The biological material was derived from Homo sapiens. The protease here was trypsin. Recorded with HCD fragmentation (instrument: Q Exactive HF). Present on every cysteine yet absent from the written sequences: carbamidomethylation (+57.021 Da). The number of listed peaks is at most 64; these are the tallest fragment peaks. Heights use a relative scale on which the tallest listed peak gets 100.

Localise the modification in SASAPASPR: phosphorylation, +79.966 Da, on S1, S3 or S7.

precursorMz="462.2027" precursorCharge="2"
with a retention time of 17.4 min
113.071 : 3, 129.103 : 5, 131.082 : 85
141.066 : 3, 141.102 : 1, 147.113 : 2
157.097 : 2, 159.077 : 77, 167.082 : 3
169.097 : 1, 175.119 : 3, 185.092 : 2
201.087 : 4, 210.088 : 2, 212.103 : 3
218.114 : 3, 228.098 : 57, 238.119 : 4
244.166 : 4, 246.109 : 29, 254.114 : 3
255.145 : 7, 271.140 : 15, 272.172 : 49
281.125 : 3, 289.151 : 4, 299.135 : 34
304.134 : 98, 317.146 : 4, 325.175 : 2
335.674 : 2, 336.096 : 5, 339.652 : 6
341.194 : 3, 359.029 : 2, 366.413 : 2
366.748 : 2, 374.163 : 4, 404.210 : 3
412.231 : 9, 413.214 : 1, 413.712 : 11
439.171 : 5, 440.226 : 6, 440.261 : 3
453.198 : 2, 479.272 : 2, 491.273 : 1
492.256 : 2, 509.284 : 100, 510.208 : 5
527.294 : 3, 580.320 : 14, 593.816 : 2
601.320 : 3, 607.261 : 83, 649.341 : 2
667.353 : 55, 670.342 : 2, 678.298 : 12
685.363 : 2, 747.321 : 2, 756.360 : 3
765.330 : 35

Looking at b3 at 246.109, y5^2 at 304.134 and y5 at 607.261, the match is with S7, not with S3. Take b2 at 159.077, y5^2 at 304.134 and y5 at 607.261: this evidence fits S7 and not S1. With the modification at S7, the peptide reads SASAPAS[Phospho]PR.

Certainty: 0.99
Ion assignments:
509.284  y5-H3PO4
304.134  y5^2
131.082  a2
607.261  y5
159.077  b2
228.098  b3-H2O
667.353  y7-H3PO4
272.172  y2
765.330  y7
299.135  b4-H2O
246.109  b3
580.320  y6-H3PO4
678.298  y6
412.231  y4-H3PO4
255.145  y2-NH3
339.652  y6^2
510.208  y4
336.096  PAS[Phospho] internal
439.171  y3
317.146  b4
374.163  y7-H2O^2
289.151  a4
175.119  y1
341.194  y3-H3PO4
141.066  b2-H2O
218.114  a3
453.198  prec-H2O^2
747.321  y7-H2O
169.097  AP internal
413.214  prec-H3PO4^2
141.102  AP-CO internal